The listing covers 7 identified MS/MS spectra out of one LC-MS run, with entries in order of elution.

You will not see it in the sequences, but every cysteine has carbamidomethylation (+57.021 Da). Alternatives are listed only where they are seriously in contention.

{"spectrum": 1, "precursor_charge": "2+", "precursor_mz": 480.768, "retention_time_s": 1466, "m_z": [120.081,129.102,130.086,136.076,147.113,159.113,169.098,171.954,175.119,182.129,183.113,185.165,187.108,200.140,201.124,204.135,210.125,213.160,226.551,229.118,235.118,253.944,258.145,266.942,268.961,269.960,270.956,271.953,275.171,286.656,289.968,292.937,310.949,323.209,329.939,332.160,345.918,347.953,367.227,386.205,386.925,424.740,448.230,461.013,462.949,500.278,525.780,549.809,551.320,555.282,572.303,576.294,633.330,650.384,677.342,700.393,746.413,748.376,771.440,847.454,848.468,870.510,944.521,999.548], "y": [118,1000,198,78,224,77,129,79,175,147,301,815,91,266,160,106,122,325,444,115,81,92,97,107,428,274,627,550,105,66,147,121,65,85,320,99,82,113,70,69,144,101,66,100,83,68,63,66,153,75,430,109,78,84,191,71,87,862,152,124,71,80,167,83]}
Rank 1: LVATQCLR
P(correct): 99%
PTMs: only the fixed ones
Formula: C40H73N13O12S
Calculated mass: 959.5222 Da
Cleavages seen: 6 of 7
Assigned peaks:
y6 748.376
a2 185.165
b2 213.160
y5 677.342
y1 175.119
y7 847.454
y4 576.294
y3 448.230
Likely also present: QVIVEVAKPAEQK, charge 3, m/z 480.28; its peaks: y1 147.113, y2 275.171, y5 572.303, y7 771.440, y8 870.510, y9 999.548

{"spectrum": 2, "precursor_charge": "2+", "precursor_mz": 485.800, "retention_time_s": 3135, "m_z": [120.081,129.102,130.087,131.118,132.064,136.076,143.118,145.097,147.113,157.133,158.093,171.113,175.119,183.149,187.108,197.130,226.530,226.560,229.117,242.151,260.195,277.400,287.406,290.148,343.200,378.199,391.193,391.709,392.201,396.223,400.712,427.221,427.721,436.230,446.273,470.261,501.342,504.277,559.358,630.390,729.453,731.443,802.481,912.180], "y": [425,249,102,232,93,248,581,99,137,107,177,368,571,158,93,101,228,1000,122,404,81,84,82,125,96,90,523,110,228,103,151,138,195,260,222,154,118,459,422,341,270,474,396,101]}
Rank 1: LQVEIQLK
P(correct): 90%
PTMs: none
Formula: C44H79N11O13
Calculated mass: 969.5859 Da
Cleavages seen: 5 of 7
Assigned peaks:
b2 242.151
y5 630.390
y6 729.453
y1-H2O 129.102
b4 470.261
y1 147.113
y4 501.342
y1-NH3 130.087
y2 260.195
Likely also present: GLATALALSR, charge 2, m/z 486.80; its peaks: b2 171.113, y1 175.119, b4 343.200, y4 446.273, y5 559.358, y7 731.443, y8 802.481

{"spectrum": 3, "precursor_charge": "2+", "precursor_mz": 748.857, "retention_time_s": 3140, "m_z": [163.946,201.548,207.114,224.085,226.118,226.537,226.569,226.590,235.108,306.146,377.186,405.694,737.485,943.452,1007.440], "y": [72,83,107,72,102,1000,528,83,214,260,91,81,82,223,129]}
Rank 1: SFAALGTDDTPM[Oxidation]VR
P(correct): 90%
PTMs: oxidation on M12
Formula: C63H101N17O23S
Calculated mass: 1495.6977 Da
Cleavages seen: 4 of 13
Assigned peaks:
b3 306.146
y9-CH4SO 943.452
b2 235.108
y9 1007.440
a2 207.114
b4 377.186

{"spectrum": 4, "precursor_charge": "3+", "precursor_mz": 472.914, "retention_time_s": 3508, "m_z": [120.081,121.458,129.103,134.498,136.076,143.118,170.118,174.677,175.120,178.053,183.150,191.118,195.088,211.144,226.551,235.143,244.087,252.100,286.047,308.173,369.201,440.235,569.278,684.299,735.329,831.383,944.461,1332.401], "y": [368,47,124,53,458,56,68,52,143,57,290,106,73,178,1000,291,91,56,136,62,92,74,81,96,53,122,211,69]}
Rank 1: YVPILFDEAGHR
P(correct): 99%
PTMs: none
Formula: C66H97N17O18
Calculated mass: 1415.7197 Da
Cleavages seen: 7 of 11
Assigned peaks:
immonium Y 136.076
immonium F 120.081
a2 235.143
internal-PI-CO 183.150
y8 944.461
internal-PI 211.144
y1 175.120
y7 831.383
y6 684.299
y3 369.201
y5 569.278
y4 440.235
internal-GH 195.088

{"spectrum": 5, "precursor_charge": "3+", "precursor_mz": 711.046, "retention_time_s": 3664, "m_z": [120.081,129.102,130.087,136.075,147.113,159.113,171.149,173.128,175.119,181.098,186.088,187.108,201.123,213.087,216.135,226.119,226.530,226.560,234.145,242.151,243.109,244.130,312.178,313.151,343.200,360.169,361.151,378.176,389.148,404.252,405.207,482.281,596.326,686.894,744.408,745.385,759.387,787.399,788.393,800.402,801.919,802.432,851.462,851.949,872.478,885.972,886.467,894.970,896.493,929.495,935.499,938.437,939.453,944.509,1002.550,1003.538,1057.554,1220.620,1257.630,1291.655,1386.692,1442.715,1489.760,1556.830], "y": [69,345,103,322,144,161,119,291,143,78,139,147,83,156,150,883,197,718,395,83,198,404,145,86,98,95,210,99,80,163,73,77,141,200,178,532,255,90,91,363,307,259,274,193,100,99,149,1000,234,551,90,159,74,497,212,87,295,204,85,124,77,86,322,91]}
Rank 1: GSVVSVDDTIRPGTTLEGLSK
P(correct): 99%
PTMs: none
Formula: C90H155N25O34
Calculated mass: 2130.1168 Da
Cleavages seen: 10 of 20
Assigned peaks:
y17++ 894.970
b3-H2O 226.119
y18++ 944.509
b3 244.130
y2 234.145
y1-H2O 129.102
y15++ 801.919
y16++ 851.462
y10 1002.550
y13++ 686.894
y14++ 744.408
y4 404.252
a3 216.135
y17-NH3++ 886.467
y1 147.113
y1-NH3 130.087
y17-H2O++ 885.972
b4 343.200
y18-H2O++ 935.499

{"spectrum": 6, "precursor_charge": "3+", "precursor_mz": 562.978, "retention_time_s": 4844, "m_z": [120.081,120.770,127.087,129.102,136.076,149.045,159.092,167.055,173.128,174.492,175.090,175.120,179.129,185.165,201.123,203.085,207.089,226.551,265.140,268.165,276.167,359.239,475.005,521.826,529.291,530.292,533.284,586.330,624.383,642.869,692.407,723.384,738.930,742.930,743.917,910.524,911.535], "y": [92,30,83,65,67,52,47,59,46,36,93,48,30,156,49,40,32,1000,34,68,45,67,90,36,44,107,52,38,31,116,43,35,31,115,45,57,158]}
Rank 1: AMTVIELDRIADAIR
P(correct): 90%
PTMs: none
Formula: C72H127N21O23S
Calculated mass: 1685.9134 Da
Cleavages seen: 6 of 14
Assigned peaks:
y11++ 642.869
y13++ 742.930
a2 175.090
y3 359.239
y1 175.120
y12++ 692.407
b2 203.085
y10++ 586.330

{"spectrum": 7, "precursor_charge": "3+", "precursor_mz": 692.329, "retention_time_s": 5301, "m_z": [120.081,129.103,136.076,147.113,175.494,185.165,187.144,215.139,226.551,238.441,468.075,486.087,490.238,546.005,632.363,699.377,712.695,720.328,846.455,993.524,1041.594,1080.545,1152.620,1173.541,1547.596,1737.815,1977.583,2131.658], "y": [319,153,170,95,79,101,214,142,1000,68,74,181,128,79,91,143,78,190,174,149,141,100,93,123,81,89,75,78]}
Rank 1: RAFDTEM[Oxidation]QSFFYLFTR
P(correct): 90%
PTMs: oxidation on M7
Formula: C96H135N23O27S
Calculated mass: 2073.9618 Da
Cleavages seen: 4 of 15
Assigned peaks:
immonium F 120.081
b6 720.328
immonium Y 136.076
y5 699.377
b4 490.238
y8 1080.545

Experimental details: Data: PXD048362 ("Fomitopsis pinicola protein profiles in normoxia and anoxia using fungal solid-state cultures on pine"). Source species: Fomitopsis pinicola. The protein sample was treated with trypsin for digestion. The data come from Orbitrap Exploris 480.